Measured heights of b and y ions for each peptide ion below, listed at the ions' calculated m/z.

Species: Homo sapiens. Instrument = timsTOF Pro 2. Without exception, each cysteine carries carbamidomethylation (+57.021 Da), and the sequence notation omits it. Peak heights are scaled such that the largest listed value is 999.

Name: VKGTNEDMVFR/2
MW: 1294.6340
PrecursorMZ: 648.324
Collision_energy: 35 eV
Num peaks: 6
796.366 519 y6
910.409 799 y7
974.461 579 b9
1068.478 260 y9
1121.530 999 b10
1196.573 240 y10

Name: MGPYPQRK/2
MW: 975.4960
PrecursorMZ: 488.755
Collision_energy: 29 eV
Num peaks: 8
286.122 203 b3
303.214 143 y2
431.272 104 y3
528.325 999 y4
546.238 43 b5
691.389 428 y5
788.441 337 y6
845.463 519 y7

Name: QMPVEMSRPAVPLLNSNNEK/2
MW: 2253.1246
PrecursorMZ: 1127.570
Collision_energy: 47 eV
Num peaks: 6
585.270 930 b5
591.273 413 y5
1127.534 999 b10
1127.605 689 y10
1226.602 913 b11
1436.739 413 b13

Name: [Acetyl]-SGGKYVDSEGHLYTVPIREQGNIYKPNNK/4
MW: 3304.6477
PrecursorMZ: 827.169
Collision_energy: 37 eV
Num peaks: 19
372.188 225 b4
472.251 715 y4
535.251 235 b5
580.254 999 b11²⁺
600.346 98 y5
634.320 401 b6
636.796 823 b12²⁺
718.328 235 b13²⁺
749.346 548 b7
763.410 108 y6
768.852 392 b14²⁺
818.386 441 b15²⁺
835.952 735 y14²⁺
836.378 431 b8
936.010 392 y16²⁺
1017.542 215 y17²⁺
1074.084 235 y18²⁺
1159.501 362 b11
1670.897 392 y14

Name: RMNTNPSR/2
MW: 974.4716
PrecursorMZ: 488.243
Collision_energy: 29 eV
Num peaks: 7
288.149 771 b2
503.239 493 b4
574.294 506 y5
617.282 999 b5
688.337 519 y6
801.367 607 b7
819.378 354 y7